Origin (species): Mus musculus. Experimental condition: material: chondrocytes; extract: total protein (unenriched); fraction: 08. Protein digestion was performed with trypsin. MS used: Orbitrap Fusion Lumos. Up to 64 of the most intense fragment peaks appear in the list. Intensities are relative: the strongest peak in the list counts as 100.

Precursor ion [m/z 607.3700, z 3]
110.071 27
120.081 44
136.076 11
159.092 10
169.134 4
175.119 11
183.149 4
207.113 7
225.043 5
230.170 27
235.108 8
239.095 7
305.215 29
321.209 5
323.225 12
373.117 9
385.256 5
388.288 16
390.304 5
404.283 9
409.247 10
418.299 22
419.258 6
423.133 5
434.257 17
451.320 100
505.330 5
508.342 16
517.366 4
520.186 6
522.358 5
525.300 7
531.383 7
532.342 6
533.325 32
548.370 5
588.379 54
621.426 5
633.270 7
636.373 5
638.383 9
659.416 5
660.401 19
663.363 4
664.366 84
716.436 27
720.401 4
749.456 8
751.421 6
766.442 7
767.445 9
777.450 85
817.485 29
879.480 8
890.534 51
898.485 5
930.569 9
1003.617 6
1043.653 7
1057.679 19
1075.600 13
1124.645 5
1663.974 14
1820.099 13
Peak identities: 451.320 (y1), 777.450 (b4), 664.366 (b3), 588.379 (y2), 890.534 (b5), 533.325 (b2), 305.215 (cleaved tag), 817.485 (y5), 716.436 (y4), 110.071 (H immonium), 434.257 (b1), 1820.099 (prec), 409.247 (y5 2+), 930.569 (y6), 749.456 (a4), 1043.653 (y7), 1003.617 (b6), 636.373 (a3), 659.416 (y3), 505.330 (a2)
Sequence: [+304.2071]-EVMILITGAHK[+304.2071] (confidence 99%)
Elemental formula: C70[13C]14H144N16[15N]4O21S; Intensity explained: 59%; Residues whose order the peaks leave open: none